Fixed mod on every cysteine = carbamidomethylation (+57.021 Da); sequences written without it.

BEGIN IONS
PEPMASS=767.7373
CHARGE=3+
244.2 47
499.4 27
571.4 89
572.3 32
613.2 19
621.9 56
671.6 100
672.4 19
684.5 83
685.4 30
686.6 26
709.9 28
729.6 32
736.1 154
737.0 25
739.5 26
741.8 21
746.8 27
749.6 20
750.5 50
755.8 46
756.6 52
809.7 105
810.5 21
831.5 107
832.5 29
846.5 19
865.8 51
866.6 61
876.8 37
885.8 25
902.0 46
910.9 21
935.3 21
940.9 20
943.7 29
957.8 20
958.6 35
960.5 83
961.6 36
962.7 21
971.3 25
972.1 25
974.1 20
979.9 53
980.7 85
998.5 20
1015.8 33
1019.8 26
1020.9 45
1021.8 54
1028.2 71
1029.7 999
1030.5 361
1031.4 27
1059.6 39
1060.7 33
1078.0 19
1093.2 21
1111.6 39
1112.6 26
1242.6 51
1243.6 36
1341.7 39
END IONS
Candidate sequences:
- VFDAVELSHLMVEFINNVPK 99%
Modifications: none; Elemental formula: C106H165N25O30S; Matched intensity: 58%; Bonds covered: 9 of 19; Order taken from the database: V1-F2, D3-H9, N16-V18, P19-K20
What each peak is: y2 +PK (244.2) | y5 +NNV (571.4) | y6 +I (684.5) | y7 +F (831.5) | y8 +E (960.5) | y9 +V (1059.6) | y18++ (1028.2) | b9 (998.5) | b10 +L (1111.6) | b11 +M (1242.6) | b11++ (621.9) | b12 +V (1341.7) | b12++ (671.6) | b13++ +E (736.1) | b14++ +F (809.7) | b18++ (1029.7) | y5 isotope (572.3) | y6 isotope (685.4) | y7 isotope (832.5) | y9 isotope (1060.7) | b10 isotope (1112.6) | b11 isotope (1243.6)

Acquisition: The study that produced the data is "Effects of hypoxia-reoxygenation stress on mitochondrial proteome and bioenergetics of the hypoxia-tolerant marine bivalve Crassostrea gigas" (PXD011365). The sample is from Magallana gigas. Sample conditions: material: gill mitochondria; extract: phosphoprotein-enriched mitochondrial proteins. Proteins were subjected to digestion with trypsin. The fragment scans are low resolution (about ±0.5 m/z).